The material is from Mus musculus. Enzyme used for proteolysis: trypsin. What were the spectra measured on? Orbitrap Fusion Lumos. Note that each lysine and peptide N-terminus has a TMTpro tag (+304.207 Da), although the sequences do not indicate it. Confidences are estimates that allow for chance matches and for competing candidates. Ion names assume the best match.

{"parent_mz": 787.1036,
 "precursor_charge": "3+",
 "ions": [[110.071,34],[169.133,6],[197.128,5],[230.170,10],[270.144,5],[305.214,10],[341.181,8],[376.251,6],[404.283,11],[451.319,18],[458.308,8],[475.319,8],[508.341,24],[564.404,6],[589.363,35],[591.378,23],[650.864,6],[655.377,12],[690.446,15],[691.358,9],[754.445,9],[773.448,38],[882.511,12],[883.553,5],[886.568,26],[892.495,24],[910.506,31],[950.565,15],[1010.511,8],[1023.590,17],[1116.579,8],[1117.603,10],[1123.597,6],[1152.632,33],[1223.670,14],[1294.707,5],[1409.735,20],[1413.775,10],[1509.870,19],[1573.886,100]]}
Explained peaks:
m/z 110.071: immonium H
m/z 169.133: int(PV-28)
m/z 197.128: int(PV)
m/z 305.214: whole tag
m/z 404.283: b1
m/z 451.319: y1
m/z 475.319: b2
m/z 508.341: y2
m/z 589.363: b3
m/z 591.378: y3-64
m/z 655.377: y3
m/z 690.446: y4-64
m/z 754.445: y4
m/z 773.448: b5
m/z 882.511: a6
m/z 886.568: y6-64
m/z 892.495: b6-18
m/z 910.506: b6
m/z 950.565: y6
m/z 1023.590: b7
m/z 1152.632: b8
m/z 1223.670: b9
m/z 1294.707: b10
m/z 1409.735: b11
Proposed peptides: {"VANPSHLEAADPVVM(ox)GK": "99%"}
Chemical formula: C91[13C]14H173N23[15N]4O31S
Backbone bonds with an ion: 14 of 16
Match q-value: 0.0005
Neutral mass: 2358.289 Da
Peptide ends: one end was not made by the enzyme